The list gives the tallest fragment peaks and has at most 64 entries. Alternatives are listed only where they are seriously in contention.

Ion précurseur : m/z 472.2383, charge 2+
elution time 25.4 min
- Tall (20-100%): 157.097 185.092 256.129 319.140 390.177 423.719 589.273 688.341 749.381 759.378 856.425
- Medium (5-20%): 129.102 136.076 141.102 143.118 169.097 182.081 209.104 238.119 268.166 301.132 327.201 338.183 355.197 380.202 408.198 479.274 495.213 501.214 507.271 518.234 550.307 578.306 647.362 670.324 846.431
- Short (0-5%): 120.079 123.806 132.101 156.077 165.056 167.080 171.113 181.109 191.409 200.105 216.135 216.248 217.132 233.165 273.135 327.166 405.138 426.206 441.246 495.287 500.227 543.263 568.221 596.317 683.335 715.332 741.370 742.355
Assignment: SPAVAQAHY
Match probability: 0.99
Runners-up: none found
Chemical formula: C42H62N12O13
Precursor mass error: +6.5 ppm
Bond coverage: 8 of 8
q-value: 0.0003
From protein: Zinc finger matrin-type protein 3 (ZMAT3, Q9HA38)
Protein's organism: Homo sapiens
Observed mass: 942.462 Da
Residues whose order the peaks leave open: none
Interpreted peaks: y1 +Y 182.081, y2 +H 319.140, y3 +A 390.177, y4 +Q 518.234, y5 +A 589.273, y6 +V 688.341, y7 +A 759.378, y8 +P 856.425, b2 +SP 185.092, b3 +A 256.129, b4 +V 355.197, y2-H2O 301.132, y4-H2O 500.227, y7-NH3 742.355, b2-H2O 167.080, b3-H2O 238.119, a2 157.097, a4 327.201, int PA-CO 141.102, int AV-CO 143.118, int PA 169.097, int AV 171.113, int AH-CO 181.109, int AQ 200.105, int AH 209.104, int PAV 268.166, int AQAH 408.198, Imm-Y 136.076

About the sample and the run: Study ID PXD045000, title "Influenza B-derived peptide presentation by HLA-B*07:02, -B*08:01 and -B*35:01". The origin of the sample is Homo sapiens. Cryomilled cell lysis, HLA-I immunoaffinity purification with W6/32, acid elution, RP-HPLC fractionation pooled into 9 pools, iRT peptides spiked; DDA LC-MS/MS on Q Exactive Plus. The peptides were not produced by a protease digestion step.